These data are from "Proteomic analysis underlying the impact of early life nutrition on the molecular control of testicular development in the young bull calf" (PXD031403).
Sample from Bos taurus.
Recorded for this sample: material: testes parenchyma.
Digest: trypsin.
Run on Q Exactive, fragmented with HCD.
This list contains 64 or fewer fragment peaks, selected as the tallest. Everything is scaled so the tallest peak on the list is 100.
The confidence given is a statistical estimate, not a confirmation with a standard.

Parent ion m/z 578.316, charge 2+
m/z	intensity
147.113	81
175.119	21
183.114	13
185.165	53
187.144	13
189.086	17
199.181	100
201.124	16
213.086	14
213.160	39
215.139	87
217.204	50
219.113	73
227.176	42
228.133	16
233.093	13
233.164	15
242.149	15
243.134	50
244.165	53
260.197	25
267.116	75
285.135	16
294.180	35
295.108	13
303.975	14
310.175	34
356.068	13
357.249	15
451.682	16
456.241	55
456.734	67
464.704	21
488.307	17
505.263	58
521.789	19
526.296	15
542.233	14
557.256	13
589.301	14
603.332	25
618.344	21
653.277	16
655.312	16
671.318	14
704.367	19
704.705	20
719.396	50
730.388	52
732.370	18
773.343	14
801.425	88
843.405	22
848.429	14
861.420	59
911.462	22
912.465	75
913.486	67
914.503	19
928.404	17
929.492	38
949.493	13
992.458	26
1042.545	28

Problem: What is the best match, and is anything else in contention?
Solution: IEEEANIIPK
Match confidence: 0.99

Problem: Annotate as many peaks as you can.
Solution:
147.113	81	y_1
175.119	21	none
183.114	13	none
185.165	53	none
187.144	13	none
189.086	17	none
199.181	100	none
201.124	16	none
213.086	14	none
213.160	39	none
215.139	87	a_2
217.204	50	none
219.113	73	none
227.176	42	none
228.133	16	none
233.093	13	none
233.164	15	none
242.149	15	none
243.134	50	b_2
244.165	53	y_2
260.197	25	none
267.116	75	none
285.135	16	none
294.180	35	none
295.108	13	none
303.975	14	none
310.175	34	none
356.068	13	none
357.249	15	y_3
451.682	16	none
456.241	55	none
456.734	67	none
464.704	21	none
488.307	17	none
505.263	58	none
521.789	19	none
526.296	15	none
542.233	14	none
557.256	13	none
589.301	14	none
603.332	25	none
618.344	21	none
653.277	16	none
655.312	16	none
671.318	14	none
704.367	19	none
704.705	20	none
719.396	50	none
730.388	52	none
732.370	18	none
773.343	14	none
801.425	88	none
843.405	22	none
848.429	14	none
861.420	59	none
911.462	22	none
912.465	75	b_8
913.486	67	none
914.503	19	none
928.404	17	none
929.492	38	none
949.493	13	none
992.458	26	none
1042.545	28	y_9

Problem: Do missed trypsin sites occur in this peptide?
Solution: Count: 0.